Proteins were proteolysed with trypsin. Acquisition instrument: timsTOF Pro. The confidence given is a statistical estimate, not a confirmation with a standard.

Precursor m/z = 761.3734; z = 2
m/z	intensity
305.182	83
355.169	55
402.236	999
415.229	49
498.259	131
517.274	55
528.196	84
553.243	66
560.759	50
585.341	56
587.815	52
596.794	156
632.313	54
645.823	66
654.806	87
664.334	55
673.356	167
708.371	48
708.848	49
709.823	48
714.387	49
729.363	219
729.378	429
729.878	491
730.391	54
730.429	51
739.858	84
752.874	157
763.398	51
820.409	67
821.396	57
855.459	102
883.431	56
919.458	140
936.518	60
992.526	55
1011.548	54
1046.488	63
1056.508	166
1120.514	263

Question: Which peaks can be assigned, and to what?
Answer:
- 305.182: y3 +ASK
- 402.236: y4 +P
- 673.356: y6 +RD
- 820.409: y7 +M[Oxidation]
- 919.458: y8 +V
- 596.794: y10++ +C[Propionamide]V
- 1120.514: b9
- 560.759: b9++
- 1056.508: b9-CH4SO
- 729.378: parent-CH4SO++
- 752.874: parent-NH3++
- 729.878: parent-CH4SO++ isotope

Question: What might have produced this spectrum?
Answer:
1. LTDC[Propionamide]VVM[Oxidation]RDPASK, 99%

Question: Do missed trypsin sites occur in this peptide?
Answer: The missed-cleavage count is 1, with no cut after R8.

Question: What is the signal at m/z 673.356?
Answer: At m/z 673.356: y6, corresponding to the last 6 residues (RDPASK), charge 1+.